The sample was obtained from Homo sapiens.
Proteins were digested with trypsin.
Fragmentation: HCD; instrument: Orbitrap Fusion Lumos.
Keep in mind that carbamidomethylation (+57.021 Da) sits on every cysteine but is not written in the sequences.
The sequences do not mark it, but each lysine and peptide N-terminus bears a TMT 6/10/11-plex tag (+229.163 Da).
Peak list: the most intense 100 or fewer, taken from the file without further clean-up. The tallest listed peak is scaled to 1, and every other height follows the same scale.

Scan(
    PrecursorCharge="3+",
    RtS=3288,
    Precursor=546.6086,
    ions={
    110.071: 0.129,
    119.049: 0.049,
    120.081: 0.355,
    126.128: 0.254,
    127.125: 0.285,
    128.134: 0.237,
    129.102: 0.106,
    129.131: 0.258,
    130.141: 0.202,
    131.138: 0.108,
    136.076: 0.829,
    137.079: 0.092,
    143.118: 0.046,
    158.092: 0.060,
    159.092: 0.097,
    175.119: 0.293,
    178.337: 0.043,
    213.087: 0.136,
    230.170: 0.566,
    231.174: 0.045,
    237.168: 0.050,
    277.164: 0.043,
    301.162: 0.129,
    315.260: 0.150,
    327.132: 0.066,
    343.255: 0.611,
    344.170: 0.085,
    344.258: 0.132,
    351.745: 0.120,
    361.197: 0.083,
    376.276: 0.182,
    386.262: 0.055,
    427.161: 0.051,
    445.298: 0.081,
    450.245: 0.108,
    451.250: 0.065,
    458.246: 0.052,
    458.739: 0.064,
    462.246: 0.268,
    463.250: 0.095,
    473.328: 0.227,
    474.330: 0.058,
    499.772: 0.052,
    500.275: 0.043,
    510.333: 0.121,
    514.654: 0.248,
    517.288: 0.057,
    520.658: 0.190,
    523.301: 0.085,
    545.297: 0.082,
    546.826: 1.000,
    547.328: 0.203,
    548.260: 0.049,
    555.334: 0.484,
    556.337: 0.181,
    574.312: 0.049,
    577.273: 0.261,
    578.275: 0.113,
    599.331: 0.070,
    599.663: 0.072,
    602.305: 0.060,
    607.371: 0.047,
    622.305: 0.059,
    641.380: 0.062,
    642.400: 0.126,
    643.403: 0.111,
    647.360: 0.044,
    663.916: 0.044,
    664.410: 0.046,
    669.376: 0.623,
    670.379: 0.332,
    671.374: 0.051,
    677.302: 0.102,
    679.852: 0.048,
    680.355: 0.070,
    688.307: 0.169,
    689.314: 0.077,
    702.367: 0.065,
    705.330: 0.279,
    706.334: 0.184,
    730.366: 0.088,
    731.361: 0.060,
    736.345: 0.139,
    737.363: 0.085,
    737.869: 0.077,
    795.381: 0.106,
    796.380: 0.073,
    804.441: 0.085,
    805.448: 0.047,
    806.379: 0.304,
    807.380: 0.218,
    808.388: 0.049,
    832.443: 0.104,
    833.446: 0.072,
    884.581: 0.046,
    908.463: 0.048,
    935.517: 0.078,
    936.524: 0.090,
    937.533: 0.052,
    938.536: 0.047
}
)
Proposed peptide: LPDNYTQDTWR [secure]
Calculated mass: 1636.8048 Da
Mass error: -0.5 ppm
Intensity explained: 58%
Cleavages seen: 9 of 10
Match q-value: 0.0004
Protein match: Cullin-4A (CUL4A, Q13619)
Residues: 54-64
Measured neutral mass: 1636.804 Da
Order not fixed by the main ion series: P2-D3
Annotation: 136.076 immonium Y, 669.376 b(4), 343.255 b(1), 230.170 cleaved tag, 555.334 b(3), 670.379 b(4) iso1, 806.379 y(6), 175.119 y(1), 127.125 reporter, 705.330 y(5), 462.246 y(3), 577.273 y(4), 129.131 reporter, 126.128 reporter, 128.134 reporter, 807.380 y(6) iso1, 130.141 reporter, 706.334 y(5) iso1, 556.337 b(3) iso1, 688.307 y(5)-NH3, 315.260 a(1), 213.087 int. PD, 344.258 b(1) iso1, 578.275 y(4) iso1, 131.138 reporter, 832.443 b(5), 159.092 immonium W, 463.250 y(3) iso1, 137.079 immonium Y iso1, 804.441 a(5), 344.170 y(2)-NH3, 361.197 y(2), 689.314 y(5)-NH3 iso1, 833.446 b(5) iso1, 327.132 int. PDN, 641.380 a(4), 158.092 y(1)-NH3, 808.388 y(6) iso2, 805.448 a(5) iso1, 231.174 cleaved tag iso1